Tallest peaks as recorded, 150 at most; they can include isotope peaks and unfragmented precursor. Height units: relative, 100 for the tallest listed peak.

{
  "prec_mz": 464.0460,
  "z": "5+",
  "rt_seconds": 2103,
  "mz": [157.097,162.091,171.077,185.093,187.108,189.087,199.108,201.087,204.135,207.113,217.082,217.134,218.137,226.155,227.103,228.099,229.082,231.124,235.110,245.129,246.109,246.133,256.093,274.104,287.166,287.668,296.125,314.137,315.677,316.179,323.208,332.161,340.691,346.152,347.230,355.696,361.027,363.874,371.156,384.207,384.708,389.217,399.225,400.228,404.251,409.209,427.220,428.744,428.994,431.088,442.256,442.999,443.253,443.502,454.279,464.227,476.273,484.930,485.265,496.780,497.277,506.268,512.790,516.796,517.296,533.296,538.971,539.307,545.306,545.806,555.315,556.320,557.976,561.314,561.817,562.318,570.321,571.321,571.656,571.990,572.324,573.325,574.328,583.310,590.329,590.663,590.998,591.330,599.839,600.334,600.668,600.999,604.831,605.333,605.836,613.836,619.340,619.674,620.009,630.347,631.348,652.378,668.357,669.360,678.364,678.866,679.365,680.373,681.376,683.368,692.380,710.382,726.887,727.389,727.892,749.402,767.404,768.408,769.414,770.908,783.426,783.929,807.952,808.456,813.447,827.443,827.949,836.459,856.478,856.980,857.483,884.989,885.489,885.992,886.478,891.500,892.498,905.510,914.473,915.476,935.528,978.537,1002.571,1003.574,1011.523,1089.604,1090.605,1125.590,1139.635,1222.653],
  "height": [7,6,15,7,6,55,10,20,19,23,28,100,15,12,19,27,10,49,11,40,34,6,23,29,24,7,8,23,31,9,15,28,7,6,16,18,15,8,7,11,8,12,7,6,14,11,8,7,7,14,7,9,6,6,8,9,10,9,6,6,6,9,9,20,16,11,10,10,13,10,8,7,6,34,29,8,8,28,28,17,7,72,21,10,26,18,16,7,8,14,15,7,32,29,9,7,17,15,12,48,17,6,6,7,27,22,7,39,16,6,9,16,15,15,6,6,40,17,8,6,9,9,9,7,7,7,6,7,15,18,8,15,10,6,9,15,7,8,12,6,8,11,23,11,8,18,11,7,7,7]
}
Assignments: 347.230 -> y3, 476.273 -> y4, 573.325 -> y5, 287.166 -> y5++, 710.382 -> y6, 355.696 -> y6++, 935.528 -> y8, 516.796 -> y9++, 807.952 -> y14++, 538.971 -> y14+++, 856.478 -> y15++, 571.321 -> y15+++, 600.334 -> y16+++, 274.104 -> b2, 371.156 -> b3, 555.315 -> y5-H2O, 692.380 -> y6-H2O, 256.093 -> b2-H2O, 246.109 -> a2, 296.125 -> int. PES-H2O, 314.137 -> int. PES, 323.208 -> int. PPK, 332.161 -> int. PFS, 427.220 -> int. PESI, 454.279 -> int. PSLR, 680.373 -> int. PSLRPE, 287.668 -> y5++ iso1, 517.296 -> y9++ iso1, 539.307 -> y14+++ iso1, 571.656 -> y15+++ iso1, 571.990 -> y15+++ iso2, 572.324 -> y15+++ iso3, 574.328 -> y5 iso1, 600.668 -> y16+++ iso1, 600.999 -> y16+++ iso2, 681.376 -> int. PSLRPE iso1, 808.456 -> y14++ iso1, 856.980 -> y15++ iso1, 857.483 -> y15++ iso2
Proposed sequence: SE[Carbamidomethyl]PFSPSLRPEPPKHPESIK, probability 0.25; else [Carbamidomethyl]-SEPFSPSLRPEPPKHPESIK, probability 0.20; else SEPFSPSLRPEPPK[Carbamidomethyl]HPESIK, probability 0.10; else SEPFSPSLRPEPPKH[Carbamidomethyl]PESIK, probability 0.10
Observed mass: 2315.194 Da

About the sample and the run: Species sampled: Homo sapiens. Sample details: strain: HEK293T; material: Myc-BRD4 immunoprecipitate gel band; genotype: overexpression of Myc-BRD4. Proteins were proteolysed with trypsin. Spectra were recorded on Orbitrap Fusion Lumos using HCD fragmentation.